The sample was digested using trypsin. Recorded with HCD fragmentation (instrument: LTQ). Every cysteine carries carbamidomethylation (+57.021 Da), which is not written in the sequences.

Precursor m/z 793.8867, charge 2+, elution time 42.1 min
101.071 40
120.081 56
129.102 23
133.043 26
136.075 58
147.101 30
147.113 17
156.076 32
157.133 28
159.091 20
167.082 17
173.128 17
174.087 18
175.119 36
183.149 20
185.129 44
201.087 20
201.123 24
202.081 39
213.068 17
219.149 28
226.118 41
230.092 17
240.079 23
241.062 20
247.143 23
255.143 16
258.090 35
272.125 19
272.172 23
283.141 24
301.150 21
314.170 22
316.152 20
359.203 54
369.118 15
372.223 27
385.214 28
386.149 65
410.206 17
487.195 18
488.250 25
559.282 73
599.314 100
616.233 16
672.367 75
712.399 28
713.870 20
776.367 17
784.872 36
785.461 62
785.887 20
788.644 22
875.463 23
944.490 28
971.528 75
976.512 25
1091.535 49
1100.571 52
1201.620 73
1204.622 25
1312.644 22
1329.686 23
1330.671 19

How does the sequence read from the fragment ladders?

The 2+ precursor at m/z 793.8867 corresponds to a neutral mass of 1585.759 Da.

y ladder as read from the C-terminus, with water plus a proton (19.018) as the base:
y1 175.119: +156.101 = R
y2 272.172: +97.053 = P
y3 359.203: +87.031 = S
y4 488.250: +129.047 = E
y5 559.282: +71.032 = A
y6 672.367: +113.085 = L/I
y8 971.528: +299.161 = maybe L/I + W; order not shown
y9 1100.571: +129.043 = E
y10 1201.620: +101.049 = T
y11 1329.686: +128.066 = Q
Taking the last y ion from MH+ leaves 257.08 = maybe C(+57.02) + P; order not shown

Stepping through the b ions from the N-terminus, beginning from a proton (1.007):
b2 258.090: +257.083 = maybe C(+57.02) + P, or E + Q; order not shown
b3 386.149: +128.059 = Q
b4 487.195: +101.046 = T
b5 616.233: +129.038 = E

Result: [gap 257.083]QTE[gap 299.161]LAESPR, incomplete where a mass is shown. L is written for L/I.

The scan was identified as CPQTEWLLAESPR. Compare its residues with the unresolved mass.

257.083: C[Carbamidomethyl]P, 257.083 by calculation
299.161: WL, 299.163 by calculation
The whole peptide comes to 1585.756 Da, against 1585.759 measured.

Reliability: 99%
Peaks accounted for:
175.12	y1
272.17	y2
359.20	y3
488.25	y4
559.28	y5
672.37	y6
971.53	y8
1100.57	y9
1201.62	y10
1329.69	y11
713.87	y12^2
258.09	b2
386.15	b3
487.20	b4
616.23	b5
255.14	y2-NH3
1312.64	y11-NH3
240.08	b2-H2O
369.12	b3-NH3
133.04	a1
230.09	a2
784.87	precursor-H2O^2
157.13	internal LA-CO
185.13	internal LA
201.09	internal AE
226.12	internal PQ
314.17	internal LAE
101.07	imm Q
159.09	imm W